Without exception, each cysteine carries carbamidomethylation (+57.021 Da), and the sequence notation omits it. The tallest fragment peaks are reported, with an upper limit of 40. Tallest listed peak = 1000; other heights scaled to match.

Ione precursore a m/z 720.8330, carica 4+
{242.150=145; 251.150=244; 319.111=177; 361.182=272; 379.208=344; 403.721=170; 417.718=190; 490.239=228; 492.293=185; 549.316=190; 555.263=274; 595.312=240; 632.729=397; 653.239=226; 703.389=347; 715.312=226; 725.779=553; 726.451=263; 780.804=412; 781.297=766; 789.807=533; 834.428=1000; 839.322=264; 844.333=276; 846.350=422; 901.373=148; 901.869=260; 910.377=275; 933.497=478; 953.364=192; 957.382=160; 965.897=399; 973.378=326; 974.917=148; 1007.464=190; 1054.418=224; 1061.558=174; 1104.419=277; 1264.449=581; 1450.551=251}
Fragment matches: 361.18: y3 +GER, 555.26: y5 +GH, 844.33: y7 +CQ(+0.98), 973.38: y8 +E, 1104.42: y9 +M, 1264.45: y10 +C, 632.73: y10 2+, 1450.55: y12 +SV, 725.78: y12 2+, 789.81: y13 2+ +Q, 846.35: y14 2+ +I, 910.38: y15 2+ +Q, 251.15: b2 +IH, 379.21: b3 +Q, 492.29: b4 +I, 549.32: b5 +G, 703.39: b7 +PG, 834.43: b8 +M, 417.72: b8 2+, 933.50: b9 +V, 1061.56: b10 +Q, 595.31: b11 2+ +Q, 780.80: y13-H2O 2+, 781.30: y13-NH3 2+, 901.37: y15-H2O 2+, 901.87: y15-NH3 2+, 965.90: y16-NH3 2+, 242.15: QI internal
Assignment: IHQIGPGMVQQIQSVCMECQ(+0.98)GHGER
Confidence in the match: 99%
Not ruled out: none found
Modifications: deamidation on Q20 | Backbone bonds with an ion: 17 of 24 | Residues the ladder does not order: I1-H2, P6-G7, S14-V15, C19-Q20, G21-H22, G23-R25

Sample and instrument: Sample origin: Homo sapiens. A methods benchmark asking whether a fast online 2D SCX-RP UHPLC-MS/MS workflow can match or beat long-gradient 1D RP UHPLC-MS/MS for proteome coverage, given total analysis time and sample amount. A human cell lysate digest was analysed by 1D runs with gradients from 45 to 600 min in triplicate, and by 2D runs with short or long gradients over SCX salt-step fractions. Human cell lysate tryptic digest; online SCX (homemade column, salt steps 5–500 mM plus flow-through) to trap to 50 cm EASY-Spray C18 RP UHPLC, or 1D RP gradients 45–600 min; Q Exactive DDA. Recorded for this sample: run type: fraction series; material: cell lysate tryptic digest; method: 2D SCX-RP UHPLC-MS/MS, long gradients; fraction: SCX 500 mM salt step. Protease: trypsin. Acquired with HCD fragmentation.